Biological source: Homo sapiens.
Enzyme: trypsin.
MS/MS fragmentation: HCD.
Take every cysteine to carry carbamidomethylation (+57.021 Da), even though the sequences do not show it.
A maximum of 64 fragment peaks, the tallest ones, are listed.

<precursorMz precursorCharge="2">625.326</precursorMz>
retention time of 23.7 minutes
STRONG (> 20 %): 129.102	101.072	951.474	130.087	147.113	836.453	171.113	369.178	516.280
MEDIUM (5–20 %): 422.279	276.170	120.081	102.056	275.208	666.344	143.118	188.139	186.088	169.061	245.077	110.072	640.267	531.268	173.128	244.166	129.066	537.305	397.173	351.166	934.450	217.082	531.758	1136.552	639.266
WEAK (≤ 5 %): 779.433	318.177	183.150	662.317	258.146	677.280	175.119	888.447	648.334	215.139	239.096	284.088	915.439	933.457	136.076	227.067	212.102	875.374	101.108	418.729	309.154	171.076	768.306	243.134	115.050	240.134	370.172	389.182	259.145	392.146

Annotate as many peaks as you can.
147.113 (y1); 275.208 (y2); 422.279 (y3); 537.305 (y4); 666.344 (y5); 779.433 (y6); 836.453 (y7); 418.729 (y7++); 951.474 (y8); 1136.552 (y10); 171.113 (b2); 129.102 (y1-H2O); 130.087 (y1-NH3); 648.334 (y5-H2O); 933.457 (y8-H2O); 934.450 (y8-NH3); 531.268 (y9-H2O++); 531.758 (y9-NH3++); 397.173 (b4-NH3); 143.118 (a2); 392.146 (int(EDF)); 101.072 (imm. Q); 101.108 (imm. K); 102.056 (imm. E); 120.081 (imm. F)

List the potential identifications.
{"LGQN(deam)GIEDFKK": "99%"}

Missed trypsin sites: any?
1; cleavage was missed after K10.